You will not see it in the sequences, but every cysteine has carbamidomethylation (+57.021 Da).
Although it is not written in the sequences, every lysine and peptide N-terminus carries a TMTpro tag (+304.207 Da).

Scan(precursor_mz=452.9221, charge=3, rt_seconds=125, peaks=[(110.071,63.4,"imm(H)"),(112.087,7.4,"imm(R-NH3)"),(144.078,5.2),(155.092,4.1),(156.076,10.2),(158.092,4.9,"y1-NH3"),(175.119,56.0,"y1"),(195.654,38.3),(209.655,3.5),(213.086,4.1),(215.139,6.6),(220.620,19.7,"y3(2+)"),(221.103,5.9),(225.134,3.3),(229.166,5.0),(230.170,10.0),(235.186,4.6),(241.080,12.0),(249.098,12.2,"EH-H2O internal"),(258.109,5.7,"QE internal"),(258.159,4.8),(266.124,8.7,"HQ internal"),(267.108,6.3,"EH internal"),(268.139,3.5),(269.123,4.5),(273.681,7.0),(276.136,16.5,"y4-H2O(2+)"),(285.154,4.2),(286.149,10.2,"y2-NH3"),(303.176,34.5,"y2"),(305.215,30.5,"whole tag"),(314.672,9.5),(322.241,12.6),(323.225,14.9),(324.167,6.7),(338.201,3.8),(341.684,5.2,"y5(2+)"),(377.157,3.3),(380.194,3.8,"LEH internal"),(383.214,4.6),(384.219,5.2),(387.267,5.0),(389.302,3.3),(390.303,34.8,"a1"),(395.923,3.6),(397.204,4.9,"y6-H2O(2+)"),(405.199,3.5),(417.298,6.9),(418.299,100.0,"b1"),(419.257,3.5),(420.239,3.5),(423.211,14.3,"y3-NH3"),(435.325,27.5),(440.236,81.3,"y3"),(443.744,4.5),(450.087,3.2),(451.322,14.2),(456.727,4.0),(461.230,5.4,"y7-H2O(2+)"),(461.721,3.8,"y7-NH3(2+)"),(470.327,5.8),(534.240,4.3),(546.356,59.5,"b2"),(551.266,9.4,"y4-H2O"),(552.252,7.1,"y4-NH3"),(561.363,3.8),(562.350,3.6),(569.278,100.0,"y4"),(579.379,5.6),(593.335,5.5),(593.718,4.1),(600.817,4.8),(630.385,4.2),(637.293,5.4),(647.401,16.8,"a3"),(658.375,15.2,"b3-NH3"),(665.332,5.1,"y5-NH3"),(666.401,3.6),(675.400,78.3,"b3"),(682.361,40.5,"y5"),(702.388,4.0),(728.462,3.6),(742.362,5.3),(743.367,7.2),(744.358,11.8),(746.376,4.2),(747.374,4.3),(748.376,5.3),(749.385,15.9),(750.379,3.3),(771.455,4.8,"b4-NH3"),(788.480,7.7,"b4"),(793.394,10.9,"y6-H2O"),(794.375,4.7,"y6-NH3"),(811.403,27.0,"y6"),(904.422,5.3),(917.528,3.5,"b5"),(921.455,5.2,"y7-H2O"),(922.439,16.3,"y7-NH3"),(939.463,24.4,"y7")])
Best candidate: IQELEHQR [99%]
Molecular formula: C52[13C]7H98N16[15N]2O18
Theoretical neutral mass: 1355.7482 Da
Explained intensity: 71%
Protein match: Rab GTPase-activating protein 1-like, isoform 10 (RABGAP1L, B7ZAP0)
Residues: 202-209
Protein's organism: Homo sapiens

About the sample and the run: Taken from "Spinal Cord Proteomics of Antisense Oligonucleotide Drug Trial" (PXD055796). Origin (species): Homo sapiens. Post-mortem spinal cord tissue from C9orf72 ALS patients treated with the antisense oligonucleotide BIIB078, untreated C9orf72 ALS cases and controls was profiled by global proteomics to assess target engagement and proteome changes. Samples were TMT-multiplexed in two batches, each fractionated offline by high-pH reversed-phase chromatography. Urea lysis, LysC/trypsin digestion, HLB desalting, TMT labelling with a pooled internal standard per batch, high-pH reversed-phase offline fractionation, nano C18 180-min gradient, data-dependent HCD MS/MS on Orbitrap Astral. Experimental condition: run type: fraction series; material: spinal cord tissue; extract: high-pH reversed-phase peptide fraction; fraction: 54. Proteins were cut into peptides with trypsin. Fragmentation by HCD; spectra measured on Orbitrap Astral.